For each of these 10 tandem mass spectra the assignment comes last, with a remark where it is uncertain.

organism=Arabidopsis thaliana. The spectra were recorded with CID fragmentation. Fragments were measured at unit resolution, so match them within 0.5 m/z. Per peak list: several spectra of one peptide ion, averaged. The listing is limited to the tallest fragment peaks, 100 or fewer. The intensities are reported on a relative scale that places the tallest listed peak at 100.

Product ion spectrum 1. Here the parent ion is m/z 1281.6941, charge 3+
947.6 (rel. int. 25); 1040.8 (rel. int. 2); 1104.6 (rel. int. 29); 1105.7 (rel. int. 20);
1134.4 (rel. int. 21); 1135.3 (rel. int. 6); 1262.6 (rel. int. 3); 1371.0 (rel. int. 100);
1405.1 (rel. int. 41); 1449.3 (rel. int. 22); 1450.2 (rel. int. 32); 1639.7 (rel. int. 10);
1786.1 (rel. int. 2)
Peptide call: (itraq8)-K(itraq8)GTSFGAPC(cam)LLENVLAEMVISAVPSIEM(ox)VR
Confidence: low
Runners-up: none close
Fragment assignments:
* 1104.6 = y10
* 1134.4 = b16^2+
* 1449.3 = b22^2+
* 1405.1 = b21-H2O^2+ or b21-NH3^2+
* 1105.7 = y10 isotope

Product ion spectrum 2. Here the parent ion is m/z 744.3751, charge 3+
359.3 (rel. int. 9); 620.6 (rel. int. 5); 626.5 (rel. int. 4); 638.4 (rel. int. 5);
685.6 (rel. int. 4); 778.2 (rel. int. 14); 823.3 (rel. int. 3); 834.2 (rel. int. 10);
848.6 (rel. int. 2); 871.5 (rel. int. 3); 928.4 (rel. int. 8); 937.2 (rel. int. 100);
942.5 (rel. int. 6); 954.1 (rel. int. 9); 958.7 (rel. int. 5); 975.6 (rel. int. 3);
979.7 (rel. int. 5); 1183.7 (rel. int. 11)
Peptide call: (itraq8)-FWEPTYEDC(cam)LNLIAR
Confidence: low
Runners-up: none close
Fragment assignments:
* 359.3 = y3
* 638.4 = b2
* 823.3 = b10^2+
* 937.2 = b12^2+
* 871.5 = b11-H2O^2+
* 928.4 = b12-H2O^2+ or b12-NH3^2+

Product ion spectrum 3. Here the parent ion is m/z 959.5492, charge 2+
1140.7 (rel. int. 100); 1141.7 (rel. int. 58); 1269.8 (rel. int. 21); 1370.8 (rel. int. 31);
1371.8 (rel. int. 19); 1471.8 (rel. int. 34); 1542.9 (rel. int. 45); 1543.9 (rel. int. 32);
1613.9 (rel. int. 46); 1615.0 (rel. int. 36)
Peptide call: (itraq8)-AATTEPLTVLVTGAGGR
Confidence: high
Runners-up: none close
Fragment assignments:
* 1140.7 = y12
* 1269.8 = y13
* 1370.8 = y14
* 1471.8 = y15
* 1542.9 = y16
* 1141.7 = y12 isotope
* 1371.8 = y14 isotope
* 1543.9 = y16 isotope

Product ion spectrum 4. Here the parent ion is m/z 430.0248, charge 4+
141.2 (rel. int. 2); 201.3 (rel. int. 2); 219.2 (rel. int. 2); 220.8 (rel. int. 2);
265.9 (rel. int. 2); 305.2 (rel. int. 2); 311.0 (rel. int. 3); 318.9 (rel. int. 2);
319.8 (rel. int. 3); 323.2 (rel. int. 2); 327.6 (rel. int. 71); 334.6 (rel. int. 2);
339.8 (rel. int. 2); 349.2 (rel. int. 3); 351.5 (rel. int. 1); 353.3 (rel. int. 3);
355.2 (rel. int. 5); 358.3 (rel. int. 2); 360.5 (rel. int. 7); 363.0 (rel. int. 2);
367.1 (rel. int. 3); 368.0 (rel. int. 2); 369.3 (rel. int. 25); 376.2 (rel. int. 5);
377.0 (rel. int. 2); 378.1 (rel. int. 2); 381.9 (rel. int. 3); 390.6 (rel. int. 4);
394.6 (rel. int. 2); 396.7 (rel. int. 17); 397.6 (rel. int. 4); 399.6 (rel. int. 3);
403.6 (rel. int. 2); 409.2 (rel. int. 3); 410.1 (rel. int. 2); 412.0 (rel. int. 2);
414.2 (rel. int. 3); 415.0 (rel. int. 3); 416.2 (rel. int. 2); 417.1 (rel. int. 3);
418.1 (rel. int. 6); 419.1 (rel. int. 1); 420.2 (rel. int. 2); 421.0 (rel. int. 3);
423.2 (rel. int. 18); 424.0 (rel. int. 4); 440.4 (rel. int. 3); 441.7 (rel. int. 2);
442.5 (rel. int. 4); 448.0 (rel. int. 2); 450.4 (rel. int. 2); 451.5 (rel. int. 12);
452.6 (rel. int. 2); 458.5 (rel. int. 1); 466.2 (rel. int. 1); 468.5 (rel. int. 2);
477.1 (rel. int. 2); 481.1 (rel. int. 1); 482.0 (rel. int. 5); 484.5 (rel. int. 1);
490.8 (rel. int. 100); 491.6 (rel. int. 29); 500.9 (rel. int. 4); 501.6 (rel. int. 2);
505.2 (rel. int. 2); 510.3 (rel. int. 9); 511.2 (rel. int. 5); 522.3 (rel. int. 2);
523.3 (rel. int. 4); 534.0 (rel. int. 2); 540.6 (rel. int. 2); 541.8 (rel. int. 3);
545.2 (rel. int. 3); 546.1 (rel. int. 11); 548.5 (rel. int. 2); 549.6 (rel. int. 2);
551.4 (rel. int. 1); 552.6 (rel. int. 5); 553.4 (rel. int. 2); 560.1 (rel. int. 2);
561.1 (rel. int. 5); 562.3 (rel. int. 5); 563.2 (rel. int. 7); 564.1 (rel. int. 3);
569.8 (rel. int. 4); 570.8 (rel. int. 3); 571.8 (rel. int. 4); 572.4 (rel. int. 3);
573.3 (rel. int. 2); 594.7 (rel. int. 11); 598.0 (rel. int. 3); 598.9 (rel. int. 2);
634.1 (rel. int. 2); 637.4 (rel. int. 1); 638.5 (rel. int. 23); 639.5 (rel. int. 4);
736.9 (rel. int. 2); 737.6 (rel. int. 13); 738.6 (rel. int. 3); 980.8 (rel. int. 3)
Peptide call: (itraq8)-AFDVPK(itraq8)K(itraq8)
Confidence: very high
Runners-up: none close
Fragment assignments:
* 451.5 = y1
* 980.8 = y3
* 490.8 = y3^2+
* 540.6 = y4^2+
* 638.5 = b3
* 737.6 = b4
* 369.3 = b4^2+
* 452.6 = y1 isotope
* 639.5 = b3 isotope
* 738.6 = b4 isotope

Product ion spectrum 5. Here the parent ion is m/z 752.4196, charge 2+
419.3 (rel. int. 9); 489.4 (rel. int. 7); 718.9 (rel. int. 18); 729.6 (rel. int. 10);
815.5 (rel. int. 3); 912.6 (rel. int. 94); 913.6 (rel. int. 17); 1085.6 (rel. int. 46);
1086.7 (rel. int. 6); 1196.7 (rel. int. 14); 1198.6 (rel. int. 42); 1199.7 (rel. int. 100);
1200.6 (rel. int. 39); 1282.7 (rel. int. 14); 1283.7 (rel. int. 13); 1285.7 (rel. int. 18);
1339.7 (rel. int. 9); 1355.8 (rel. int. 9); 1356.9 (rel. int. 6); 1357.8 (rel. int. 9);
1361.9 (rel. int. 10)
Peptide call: (itraq8)-DATPEEVLVAR
Confidence: low
Runners-up: none close
Fragment assignments:
* 815.5 = y7
* 912.6 = y8
* 913.6 = y8 isotope

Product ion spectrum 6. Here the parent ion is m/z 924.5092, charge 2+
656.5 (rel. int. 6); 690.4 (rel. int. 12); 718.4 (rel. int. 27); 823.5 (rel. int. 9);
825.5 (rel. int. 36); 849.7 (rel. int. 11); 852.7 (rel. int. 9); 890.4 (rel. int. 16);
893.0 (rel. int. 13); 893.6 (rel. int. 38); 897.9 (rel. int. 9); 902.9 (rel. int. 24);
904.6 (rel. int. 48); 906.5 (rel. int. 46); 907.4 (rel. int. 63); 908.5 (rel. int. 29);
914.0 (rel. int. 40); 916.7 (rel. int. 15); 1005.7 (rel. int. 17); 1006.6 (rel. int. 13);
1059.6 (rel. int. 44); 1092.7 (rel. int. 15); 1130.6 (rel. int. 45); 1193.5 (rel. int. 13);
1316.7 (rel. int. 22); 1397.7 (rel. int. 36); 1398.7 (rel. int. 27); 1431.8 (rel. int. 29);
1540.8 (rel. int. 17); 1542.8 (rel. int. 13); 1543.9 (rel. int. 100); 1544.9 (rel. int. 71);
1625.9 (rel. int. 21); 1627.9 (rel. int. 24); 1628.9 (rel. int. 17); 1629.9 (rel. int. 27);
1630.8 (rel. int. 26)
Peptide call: (itraq8)-LNWASFSTGEK(itraq8)
Confidence: high
Runners-up: none close
Fragment assignments:
* 825.5 = y5
* 1059.6 = y7
* 1130.6 = y8
* 1316.7 = y9
* 718.4 = b3
* 1397.7 = b10
* 1092.7 = b7-H2O
* 690.4 = a3
* 1398.7 = b10 isotope

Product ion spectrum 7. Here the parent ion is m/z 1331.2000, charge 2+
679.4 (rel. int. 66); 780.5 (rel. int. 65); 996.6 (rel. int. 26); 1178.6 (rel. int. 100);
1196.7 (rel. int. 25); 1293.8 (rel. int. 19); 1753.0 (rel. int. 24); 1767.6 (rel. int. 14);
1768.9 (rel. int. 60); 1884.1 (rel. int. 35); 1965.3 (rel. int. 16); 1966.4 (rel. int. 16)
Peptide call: (itraq8)-ASSEETSSIDTNELITDLK(itraq8)
Confidence: high
Runners-up: none close
Fragment assignments:
* 780.5 = y4
* 1753.0 = y13
* 996.6 = b7
* 1196.7 = b9
* 1768.9 = b14
* 1178.6 = b9-H2O
* 1293.8 = b10-H2O
* 679.4 = b4 or y3

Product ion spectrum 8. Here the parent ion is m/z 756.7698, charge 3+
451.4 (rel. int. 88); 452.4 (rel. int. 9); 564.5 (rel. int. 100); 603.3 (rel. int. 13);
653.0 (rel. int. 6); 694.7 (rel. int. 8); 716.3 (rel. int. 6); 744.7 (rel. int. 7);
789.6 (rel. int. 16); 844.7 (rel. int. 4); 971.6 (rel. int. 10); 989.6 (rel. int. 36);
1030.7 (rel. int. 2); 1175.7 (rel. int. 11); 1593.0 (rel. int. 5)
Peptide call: (itraq8)-EEILSIWETADIIK(itraq8)
Confidence: high
Runners-up: none close
Fragment assignments:
* 451.4 = y1
* 564.5 = y2
* 1593.0 = y11
* 789.6 = b4
* 989.6 = b6
* 1175.7 = b7
* 653.0 = b8^2+
* 971.6 = b6-H2O
* 694.7 = b9-H2O^2+
* 452.4 = y1 isotope

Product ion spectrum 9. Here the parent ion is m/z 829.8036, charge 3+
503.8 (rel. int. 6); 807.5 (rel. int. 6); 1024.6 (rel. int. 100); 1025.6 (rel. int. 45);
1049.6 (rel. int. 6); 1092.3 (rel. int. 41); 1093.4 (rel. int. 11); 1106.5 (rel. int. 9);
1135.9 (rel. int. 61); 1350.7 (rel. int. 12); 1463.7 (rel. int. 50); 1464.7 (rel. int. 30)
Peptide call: (itraq8)-WAM(ox)LGVAGMLLPEVFTK(itraq8)
Confidence: low
Runners-up: (itraq8)-W(ox)AMLGVAGMLLPEVFTK(itraq8) [very low]; (itraq8)-WAMLGVAGM(ox)LLPEVFTK(itraq8) [very low]
Fragment assignments (best match):
* 1024.6 = y6
* 1049.6 = b7
* 1106.5 = b8
* 1350.7 = b10
* 1463.7 = b11
* 503.8 = y6-H2O^2+
* 1025.6 = y6 isotope
* 1464.7 = b11 isotope

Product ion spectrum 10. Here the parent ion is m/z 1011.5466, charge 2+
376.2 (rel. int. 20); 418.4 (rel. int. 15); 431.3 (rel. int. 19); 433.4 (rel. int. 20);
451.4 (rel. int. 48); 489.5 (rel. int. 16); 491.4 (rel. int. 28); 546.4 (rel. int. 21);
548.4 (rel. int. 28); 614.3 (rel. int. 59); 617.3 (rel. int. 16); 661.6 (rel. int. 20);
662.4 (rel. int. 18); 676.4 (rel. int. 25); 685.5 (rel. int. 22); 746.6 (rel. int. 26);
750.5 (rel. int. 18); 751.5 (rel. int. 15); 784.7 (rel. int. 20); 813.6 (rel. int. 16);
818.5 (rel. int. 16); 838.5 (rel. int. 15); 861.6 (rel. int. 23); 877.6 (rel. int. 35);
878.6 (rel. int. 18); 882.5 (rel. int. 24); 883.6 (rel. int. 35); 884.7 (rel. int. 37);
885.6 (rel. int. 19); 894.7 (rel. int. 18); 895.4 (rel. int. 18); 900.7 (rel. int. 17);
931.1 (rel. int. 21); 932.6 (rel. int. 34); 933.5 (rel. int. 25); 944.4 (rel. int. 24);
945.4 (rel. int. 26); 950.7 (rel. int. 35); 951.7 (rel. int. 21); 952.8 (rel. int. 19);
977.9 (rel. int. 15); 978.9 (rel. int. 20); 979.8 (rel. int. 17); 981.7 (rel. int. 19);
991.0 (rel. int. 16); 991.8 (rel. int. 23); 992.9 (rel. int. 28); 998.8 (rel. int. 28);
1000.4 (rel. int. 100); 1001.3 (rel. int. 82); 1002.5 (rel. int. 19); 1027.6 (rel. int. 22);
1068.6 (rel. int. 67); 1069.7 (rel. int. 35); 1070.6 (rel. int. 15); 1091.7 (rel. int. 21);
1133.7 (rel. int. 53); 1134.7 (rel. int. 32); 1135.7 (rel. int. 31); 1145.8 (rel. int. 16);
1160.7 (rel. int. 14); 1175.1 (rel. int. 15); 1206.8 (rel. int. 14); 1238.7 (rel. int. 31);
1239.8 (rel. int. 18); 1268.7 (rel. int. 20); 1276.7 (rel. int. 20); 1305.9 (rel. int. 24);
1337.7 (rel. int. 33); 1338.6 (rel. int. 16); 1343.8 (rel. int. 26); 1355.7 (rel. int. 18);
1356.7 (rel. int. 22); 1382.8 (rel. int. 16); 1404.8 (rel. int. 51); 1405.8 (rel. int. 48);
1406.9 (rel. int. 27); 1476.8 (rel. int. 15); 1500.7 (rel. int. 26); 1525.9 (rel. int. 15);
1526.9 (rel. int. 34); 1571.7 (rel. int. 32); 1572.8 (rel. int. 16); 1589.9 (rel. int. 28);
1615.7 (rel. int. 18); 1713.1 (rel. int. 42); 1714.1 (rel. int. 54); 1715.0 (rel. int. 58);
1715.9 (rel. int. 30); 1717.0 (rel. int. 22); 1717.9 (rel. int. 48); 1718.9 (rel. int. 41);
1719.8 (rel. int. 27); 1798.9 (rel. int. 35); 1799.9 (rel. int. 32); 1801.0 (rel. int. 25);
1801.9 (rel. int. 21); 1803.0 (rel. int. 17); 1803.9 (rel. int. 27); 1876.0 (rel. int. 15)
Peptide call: (itraq8)-QLAEMMTEVYAK(itraq8)
Confidence: very high
Runners-up: none close
Fragment assignments:
* 451.4 = y1
* 685.5 = y3
* 784.7 = y4
* 1145.8 = y7
* 1276.7 = y8
* 1405.8 = y9
* 1476.8 = y10
* 1589.9 = y11
* 433.4 = b1
* 546.4 = b2
* 617.3 = b3
* 746.6 = b4
* 877.6 = b5
* 1238.7 = b8
* 1337.7 = b9
* 1500.7 = b10
* 1571.7 = b11
* 1091.7 = b7-H2O
* 878.6 = b5 isotope
* 1239.8 = b8 isotope
* 1338.6 = b9 isotope
* 1406.9 = y9 isotope
* 1572.8 = b11 isotope